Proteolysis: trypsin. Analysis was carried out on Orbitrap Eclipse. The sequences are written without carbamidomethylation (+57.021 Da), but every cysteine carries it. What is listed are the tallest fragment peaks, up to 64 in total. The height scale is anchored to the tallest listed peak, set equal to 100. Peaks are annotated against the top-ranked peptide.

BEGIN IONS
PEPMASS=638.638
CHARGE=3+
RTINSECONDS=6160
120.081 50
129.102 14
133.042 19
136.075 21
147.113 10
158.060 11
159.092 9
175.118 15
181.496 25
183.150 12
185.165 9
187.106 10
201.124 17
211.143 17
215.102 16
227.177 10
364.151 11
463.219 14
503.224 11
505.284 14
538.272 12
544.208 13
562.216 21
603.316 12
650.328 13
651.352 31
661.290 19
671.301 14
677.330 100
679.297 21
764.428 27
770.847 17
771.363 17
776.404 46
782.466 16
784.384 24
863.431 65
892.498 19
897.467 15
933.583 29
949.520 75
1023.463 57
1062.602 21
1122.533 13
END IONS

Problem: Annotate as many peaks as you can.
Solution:
m/z 120.081: immonium F
m/z 129.102: y1-H2O
m/z 133.042: immonium C(cam)
m/z 147.113: y1
m/z 187.106: internal-SV
m/z 215.102: internal-DV
m/z 364.151: b3
m/z 463.219: internal-FTDV
m/z 503.224: y9-H2O++
m/z 505.284: y4
m/z 562.216: b5-H2O
m/z 661.290: b6-H2O
m/z 677.330: y6
m/z 679.297: b6
m/z 776.404: y7
m/z 863.431: y8
m/z 1023.463: y9
m/z 1122.533: y10

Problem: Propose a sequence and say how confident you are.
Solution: ESFTDVLVCSVGDNMLK (confident)

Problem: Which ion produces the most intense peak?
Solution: mz=677.330; ion=y6; description=the last 6 residues (GDNMLK), charge 1+

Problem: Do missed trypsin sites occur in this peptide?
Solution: No.

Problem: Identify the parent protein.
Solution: Histidine--tRNA ligase, cytoplasmic (TGME49_280600, A0A125YMK6), residues 1114 to 1130.